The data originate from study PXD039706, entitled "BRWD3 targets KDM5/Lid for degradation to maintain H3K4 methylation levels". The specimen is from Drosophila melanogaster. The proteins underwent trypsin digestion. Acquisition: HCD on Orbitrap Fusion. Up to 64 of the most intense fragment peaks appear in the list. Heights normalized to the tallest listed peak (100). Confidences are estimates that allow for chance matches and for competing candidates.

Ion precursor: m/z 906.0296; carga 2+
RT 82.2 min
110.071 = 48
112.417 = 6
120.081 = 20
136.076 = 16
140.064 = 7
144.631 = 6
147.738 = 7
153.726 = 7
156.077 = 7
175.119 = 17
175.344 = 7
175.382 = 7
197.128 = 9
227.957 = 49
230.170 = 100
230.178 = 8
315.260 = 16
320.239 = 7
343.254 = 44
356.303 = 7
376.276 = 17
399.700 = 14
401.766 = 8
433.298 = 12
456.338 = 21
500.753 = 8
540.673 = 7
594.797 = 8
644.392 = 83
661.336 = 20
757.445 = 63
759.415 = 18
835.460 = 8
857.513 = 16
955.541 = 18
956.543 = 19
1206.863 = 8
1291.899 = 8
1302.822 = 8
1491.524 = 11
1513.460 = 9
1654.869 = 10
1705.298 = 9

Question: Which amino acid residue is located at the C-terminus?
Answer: Lysine, i.e. K.

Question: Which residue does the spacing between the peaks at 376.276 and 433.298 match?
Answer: It works out to 57.022, which fits glycine (G) (residue mass 57.021).

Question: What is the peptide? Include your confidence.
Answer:
#1 [TMT6plex]-IIWDVPVDPNGK[TMT6plex] (prob. 0.99)

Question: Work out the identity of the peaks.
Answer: intact tag (230.17), y4+ (644.39), b4+ (757.45), b1+ (343.25), b2+ (456.34), y7+ 13C (956.54), y7+ (955.54), y5+ (759.42), y1+ (376.28), a1+ (315.26), y2+ (433.30)

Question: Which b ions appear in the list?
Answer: b1, b2 and b4.